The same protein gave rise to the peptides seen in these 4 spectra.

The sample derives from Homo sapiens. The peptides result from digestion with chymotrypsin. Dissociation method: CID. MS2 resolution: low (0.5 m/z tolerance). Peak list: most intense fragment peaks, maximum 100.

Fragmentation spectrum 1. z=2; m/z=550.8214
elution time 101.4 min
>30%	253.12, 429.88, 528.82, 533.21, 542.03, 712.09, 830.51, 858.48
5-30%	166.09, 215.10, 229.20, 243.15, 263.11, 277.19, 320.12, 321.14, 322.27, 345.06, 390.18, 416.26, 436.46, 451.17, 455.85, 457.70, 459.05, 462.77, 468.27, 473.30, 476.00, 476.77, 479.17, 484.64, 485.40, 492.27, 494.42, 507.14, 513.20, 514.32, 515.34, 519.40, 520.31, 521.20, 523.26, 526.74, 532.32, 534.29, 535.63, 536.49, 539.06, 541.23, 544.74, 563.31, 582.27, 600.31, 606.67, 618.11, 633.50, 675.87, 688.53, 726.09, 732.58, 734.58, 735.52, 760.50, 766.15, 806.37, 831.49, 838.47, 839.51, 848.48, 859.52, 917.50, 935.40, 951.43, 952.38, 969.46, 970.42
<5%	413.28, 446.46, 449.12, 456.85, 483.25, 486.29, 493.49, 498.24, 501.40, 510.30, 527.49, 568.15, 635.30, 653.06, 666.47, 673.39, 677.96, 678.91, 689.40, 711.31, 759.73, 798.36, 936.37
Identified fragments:
y1	166.09
y2	253.12
y8	858.48
y8(2+)	429.88
b2	243.15
b4	468.27
b8	848.48
b9	935.40
b4-17	451.17
b5-18	563.31
b8-18	830.51
b9-18	917.50
a2	215.10
precursor-18(2+)	542.03
y8 13C	859.52
b9 13C	936.37
Peptide call: EIPKLPAVSF 99%

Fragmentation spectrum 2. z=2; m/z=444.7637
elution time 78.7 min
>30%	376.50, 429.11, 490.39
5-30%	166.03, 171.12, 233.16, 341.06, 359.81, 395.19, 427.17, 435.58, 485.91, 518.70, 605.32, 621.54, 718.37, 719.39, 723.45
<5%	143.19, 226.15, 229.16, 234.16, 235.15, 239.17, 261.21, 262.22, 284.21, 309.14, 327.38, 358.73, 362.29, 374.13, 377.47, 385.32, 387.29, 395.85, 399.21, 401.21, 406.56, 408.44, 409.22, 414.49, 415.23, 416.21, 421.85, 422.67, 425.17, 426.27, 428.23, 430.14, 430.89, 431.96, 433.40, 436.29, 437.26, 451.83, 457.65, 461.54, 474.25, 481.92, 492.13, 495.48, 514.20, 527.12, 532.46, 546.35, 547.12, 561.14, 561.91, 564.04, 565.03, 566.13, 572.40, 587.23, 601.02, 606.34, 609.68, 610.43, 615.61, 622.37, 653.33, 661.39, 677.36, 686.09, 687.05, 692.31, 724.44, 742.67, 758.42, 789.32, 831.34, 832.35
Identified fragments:
y1	166.03
y4	490.39
y5	605.32
y6	718.37
y6(2+)	359.81
b2	171.12
b3	284.21
b4	399.21
b7	723.45
a2	143.19
y6 13C	719.39
b7 13C	724.44
Peptide call: GLLDKPVF 99%

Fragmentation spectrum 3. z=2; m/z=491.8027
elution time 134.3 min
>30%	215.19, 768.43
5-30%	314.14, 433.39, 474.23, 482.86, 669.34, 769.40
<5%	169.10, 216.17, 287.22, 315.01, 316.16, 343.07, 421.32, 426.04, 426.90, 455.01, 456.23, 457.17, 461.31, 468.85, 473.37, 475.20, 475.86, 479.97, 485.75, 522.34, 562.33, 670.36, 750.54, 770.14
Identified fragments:
y2	215.19
y3	314.14
y4	461.31
b4	421.32
b5	522.34
b6	669.34
b7	768.43
b7-18	750.54
precursor-18(2+)	482.86
b6 13C	670.36
b7 13C	769.40
Peptide call: IPPLTFVPV 99%

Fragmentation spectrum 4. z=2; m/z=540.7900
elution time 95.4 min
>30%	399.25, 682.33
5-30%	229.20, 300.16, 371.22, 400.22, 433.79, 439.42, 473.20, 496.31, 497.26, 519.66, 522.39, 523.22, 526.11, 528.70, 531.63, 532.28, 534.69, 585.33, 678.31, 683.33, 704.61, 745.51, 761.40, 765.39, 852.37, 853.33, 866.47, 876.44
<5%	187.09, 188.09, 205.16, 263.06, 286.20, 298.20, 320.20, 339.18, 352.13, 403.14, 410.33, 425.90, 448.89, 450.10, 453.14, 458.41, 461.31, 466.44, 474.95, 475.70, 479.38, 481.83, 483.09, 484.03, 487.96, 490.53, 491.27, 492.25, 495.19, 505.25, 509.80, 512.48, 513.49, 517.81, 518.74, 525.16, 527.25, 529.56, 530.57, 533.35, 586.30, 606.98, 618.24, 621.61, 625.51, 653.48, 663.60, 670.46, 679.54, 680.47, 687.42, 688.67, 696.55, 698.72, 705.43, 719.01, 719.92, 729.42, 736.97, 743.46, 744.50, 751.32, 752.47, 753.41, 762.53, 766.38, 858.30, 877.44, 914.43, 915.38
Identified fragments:
y2	263.06
y3	320.20
y6	585.33
y7	682.33
b3	300.16
b4	399.25
b5	496.31
b8	761.40
b8-18	743.46
a4	371.22
precursor-18(2+)	531.63
b4 13C	400.22
b5 13C	497.26
y6 13C	586.30
y7 13C	683.33
b8 13C	762.53
Peptide call: ALDVPPPAGPF 99%

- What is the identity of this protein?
  Napsin-A (NAPSA, O96009).

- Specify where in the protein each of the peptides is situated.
  GLLDKPVF (210-217), IPPLTFVPV (244-252), EIPKLPAVSF (319-328), ALDVPPPAGPF (360-370).

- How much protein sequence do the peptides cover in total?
  9%, that is 38 of 420 residues.